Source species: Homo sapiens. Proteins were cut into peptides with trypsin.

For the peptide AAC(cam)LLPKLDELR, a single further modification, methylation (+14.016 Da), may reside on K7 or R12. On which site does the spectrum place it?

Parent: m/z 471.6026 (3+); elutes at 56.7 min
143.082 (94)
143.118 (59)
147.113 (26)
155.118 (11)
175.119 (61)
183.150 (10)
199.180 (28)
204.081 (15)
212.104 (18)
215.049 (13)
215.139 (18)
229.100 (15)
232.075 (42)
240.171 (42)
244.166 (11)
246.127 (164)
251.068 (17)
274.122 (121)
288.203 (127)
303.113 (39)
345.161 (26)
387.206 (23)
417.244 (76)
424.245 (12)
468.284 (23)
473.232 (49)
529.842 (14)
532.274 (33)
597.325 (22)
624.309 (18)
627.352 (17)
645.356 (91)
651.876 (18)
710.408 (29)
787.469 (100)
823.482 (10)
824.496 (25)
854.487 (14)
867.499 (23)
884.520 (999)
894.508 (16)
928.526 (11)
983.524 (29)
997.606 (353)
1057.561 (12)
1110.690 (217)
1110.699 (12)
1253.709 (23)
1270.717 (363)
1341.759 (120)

K7 fits y2 at 288.203, y3 at 417.244 and y5 at 645.356; the alternative, R12, fails to. The site is K7, that is, AAC(cam)LLPK(me)LDELR.

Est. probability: 90%
Ion assignments: 175.119 = y1; 288.203 = y2; 417.244 = y3; 532.274 = y4; 645.356 = y5; 787.469 = y6; 884.520 = y7; 997.606 = y8; 1110.690 = y9; 1270.717 = y10; 424.245 = y10^3+; 1341.759 = y11; 143.082 = b2; 303.113 = b3; 627.352 = y5-H2O; 867.499 = y7-NH3; 204.081 = internal AC(cam)-CO; 232.075 = internal AC(cam); 240.171 = internal PK(me); 246.127 = internal C(cam)L-CO; 274.122 = internal C(cam)L; 345.161 = internal AC(cam)L; 387.206 = internal C(cam)LL; 468.284 = internal PK(me)LD; 597.325 = internal PK(me)LDE; 710.408 = internal PK(me)LDEL